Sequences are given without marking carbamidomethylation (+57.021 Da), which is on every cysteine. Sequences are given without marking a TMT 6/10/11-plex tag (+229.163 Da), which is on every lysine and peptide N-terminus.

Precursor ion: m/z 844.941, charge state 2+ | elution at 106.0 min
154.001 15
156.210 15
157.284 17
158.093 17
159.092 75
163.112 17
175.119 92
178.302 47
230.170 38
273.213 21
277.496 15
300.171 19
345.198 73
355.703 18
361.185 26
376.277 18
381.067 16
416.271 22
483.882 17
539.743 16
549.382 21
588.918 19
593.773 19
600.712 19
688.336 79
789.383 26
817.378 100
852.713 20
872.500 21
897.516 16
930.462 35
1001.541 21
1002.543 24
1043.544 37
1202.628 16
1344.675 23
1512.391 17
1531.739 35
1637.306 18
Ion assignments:
y1+ +R: 175.119
y3+ +GE: 361.185
y7+: 872.500
y8+ +E: 1001.541
y11+ +VED: 1344.675
b1+ +D: 345.198
b4+ +VED: 688.336
b5+ +E: 817.378
b6+ +I: 930.462
b7+ +L: 1043.544
y1-NH3+: 158.093
a2+: 416.271
a5+: 789.383
int. LW: 300.171
imm(W): 159.092
tag ion: 230.170
y8+ M+1: 1002.543
Peptide: DVEDEILWVGER
Confidence in the match: near certain
Modified residues: only the fixed ones; Chemical formula: C72[13C]4H118N17[15N]O25; Calculated mass: 1687.8620 Da; Bond coverage: 7 of 11; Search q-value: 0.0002; Protein: Spectrin beta chain, non-erythrocytic 1 (Sptbn1, Q62261); Species: Mus musculus; Precursor neutral mass: 1687.867 Da

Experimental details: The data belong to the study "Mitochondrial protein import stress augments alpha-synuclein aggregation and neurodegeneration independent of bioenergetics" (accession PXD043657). Taxonomy: Mus musculus. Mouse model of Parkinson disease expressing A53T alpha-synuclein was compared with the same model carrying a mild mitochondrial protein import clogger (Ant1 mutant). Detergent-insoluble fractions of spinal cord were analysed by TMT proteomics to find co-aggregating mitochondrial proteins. Experimental condition: material: spinal cord, Triton X-100 insoluble fraction; extract: 0.5% Triton X-100 insoluble fraction. Enzymatic digestion was performed using trypsin. Instrument for these spectra: Orbitrap Fusion Lumos.